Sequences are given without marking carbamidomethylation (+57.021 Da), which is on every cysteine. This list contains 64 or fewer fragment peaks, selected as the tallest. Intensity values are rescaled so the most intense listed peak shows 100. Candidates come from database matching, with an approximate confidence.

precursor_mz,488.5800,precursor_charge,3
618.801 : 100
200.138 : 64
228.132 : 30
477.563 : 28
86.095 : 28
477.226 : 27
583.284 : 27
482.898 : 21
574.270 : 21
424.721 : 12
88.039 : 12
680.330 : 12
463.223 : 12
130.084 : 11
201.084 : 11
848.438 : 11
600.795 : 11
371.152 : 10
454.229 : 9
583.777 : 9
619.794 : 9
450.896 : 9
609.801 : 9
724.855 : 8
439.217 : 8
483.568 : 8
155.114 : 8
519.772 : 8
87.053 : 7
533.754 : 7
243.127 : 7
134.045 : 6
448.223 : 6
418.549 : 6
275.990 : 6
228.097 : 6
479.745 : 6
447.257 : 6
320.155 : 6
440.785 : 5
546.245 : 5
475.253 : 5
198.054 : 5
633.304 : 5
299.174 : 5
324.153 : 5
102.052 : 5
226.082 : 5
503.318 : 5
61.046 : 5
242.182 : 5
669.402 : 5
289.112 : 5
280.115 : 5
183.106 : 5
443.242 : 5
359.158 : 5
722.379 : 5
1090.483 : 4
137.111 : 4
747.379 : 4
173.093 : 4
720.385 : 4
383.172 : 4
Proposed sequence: NLAESTTEDDLKK
Reliability: very strong, 99%
Other possibilities: none in contention
Calculated mass: 1462.7151 Da; Precursor error: +2.1 ppm; Explained intensity: 49%; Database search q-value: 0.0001; Measured neutral mass: 1462.718 Da
Peak annotations: 86.10 is imm L/I; 88.04 is imm D; 200.14 is a_2+; 228.13 is b_2+; 299.17 is b_3+; 424.72 is y_7++; 475.25 is y_8++; 482.90 is precursor-NH3+++; 503.32 is y_4+; 574.27 is y_10-H2O++; 583.28 is y_10++; 609.80 is y_11-H2O++; 618.80 is y_11++; 747.38 is y_6+; 848.44 is y_7+

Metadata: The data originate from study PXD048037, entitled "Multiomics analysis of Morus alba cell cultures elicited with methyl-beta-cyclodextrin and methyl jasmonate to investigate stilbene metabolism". The sample originates from Morus alba. Sample details: material: suspension culture cells; extract: total protein, phenol extraction, tryptic digest. The sample was digested using trypsin. Instrument: 6550 iFunnel Q-TOF LC/MS, CID.